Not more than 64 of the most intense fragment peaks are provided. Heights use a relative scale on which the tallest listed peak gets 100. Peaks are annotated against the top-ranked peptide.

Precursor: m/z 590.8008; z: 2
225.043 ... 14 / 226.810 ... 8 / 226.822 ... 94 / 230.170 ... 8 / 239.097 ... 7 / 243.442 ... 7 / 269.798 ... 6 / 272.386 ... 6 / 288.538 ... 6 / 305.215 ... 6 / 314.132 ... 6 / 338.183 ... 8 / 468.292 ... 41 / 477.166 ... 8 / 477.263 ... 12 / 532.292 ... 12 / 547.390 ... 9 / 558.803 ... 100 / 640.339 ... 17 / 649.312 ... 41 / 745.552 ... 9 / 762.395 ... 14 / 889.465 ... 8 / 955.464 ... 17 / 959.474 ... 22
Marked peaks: {"532.292": "y4", "477.263": "b2 +(+304.21)-GD", "649.312": "b4 +GD", "762.395": "b5 +I", "468.292": "y4-CH4SO", "640.339": "y6-CH4SO", "558.803": "prec-CH4SO²⁺", "305.215": "cleaved tag"}
Candidate: (+304.21)-GDGDIPM(+15.99)R - probable
Precursor error: -0.7 ppm; Share of listed intensity explained: 50%; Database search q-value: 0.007; From protein: Uncharacterized protein (Bd2391, Q6MKJ7); Residues: 295-302; Observed mass: 1179.587 Da; Residues whose order the peaks leave open: G1-D2, G3-D4, P6-R8

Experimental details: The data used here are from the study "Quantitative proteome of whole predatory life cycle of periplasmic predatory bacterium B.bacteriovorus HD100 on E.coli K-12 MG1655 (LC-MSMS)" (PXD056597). The sample was taken from Bdellovibrio bacteriovorus HD100. Recorded for this sample: strain: HD100 and K-12 MG1655; material: cell pellet; genotype: wild type; medium: Ca/HEPES buffer. Protein cleavage by trypsin. Instrument = Orbitrap Fusion Lumos.